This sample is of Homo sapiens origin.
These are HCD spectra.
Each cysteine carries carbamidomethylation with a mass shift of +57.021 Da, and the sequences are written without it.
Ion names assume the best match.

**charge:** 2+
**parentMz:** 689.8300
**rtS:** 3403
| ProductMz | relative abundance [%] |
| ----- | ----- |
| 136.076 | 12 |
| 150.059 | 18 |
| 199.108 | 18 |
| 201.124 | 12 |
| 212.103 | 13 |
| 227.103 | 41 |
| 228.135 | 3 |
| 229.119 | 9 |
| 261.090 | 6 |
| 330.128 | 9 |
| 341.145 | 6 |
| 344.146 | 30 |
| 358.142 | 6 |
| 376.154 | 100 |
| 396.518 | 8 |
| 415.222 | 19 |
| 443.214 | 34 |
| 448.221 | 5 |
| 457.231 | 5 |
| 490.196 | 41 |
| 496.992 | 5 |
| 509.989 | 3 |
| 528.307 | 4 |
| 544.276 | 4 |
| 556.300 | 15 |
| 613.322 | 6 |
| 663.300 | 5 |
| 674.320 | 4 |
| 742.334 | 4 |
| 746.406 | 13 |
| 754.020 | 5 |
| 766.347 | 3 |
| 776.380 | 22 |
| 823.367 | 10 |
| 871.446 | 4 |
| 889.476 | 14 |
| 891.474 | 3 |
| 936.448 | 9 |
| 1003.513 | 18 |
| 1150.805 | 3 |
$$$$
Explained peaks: Imm-Y at 136.076, y1+ at 150.059, internal PE-CO at 199.108, a2+ at 201.124, internal NP at 212.103, internal PE at 227.103, internal IN at 228.135, b2+ at 229.119, y2-H2O+ at 261.090, internal DDV at 330.128, internal NPE at 341.145, b3+ at 344.146, y3-H2O+ at 358.142, y3+ at 376.154, a4+ at 415.222, b4+ at 443.214, internal GYIN at 448.221, y4+ at 490.196, a5+ at 528.307, b5+ at 556.300, b6+ at 613.322, y6+ at 766.347, b7+ at 776.380, y7+ at 823.367, b8+ at 889.476, y8+ at 936.448, b9+ at 1003.513
Peptide: LDDVLGYINPEM (prob. 90%)
Mods: none
Formula: C61H95N13O21S
Theoretical neutral mass: 1377.6486 Da
Precursor error: -2.3 ppm
Share of listed intensity explained: 88%
Bonds covered: 9 of 11
Taxon: Homo sapiens
Measured neutral mass: 1377.645 Da
Residues whose order the peaks leave open: L1-D2, P10-E11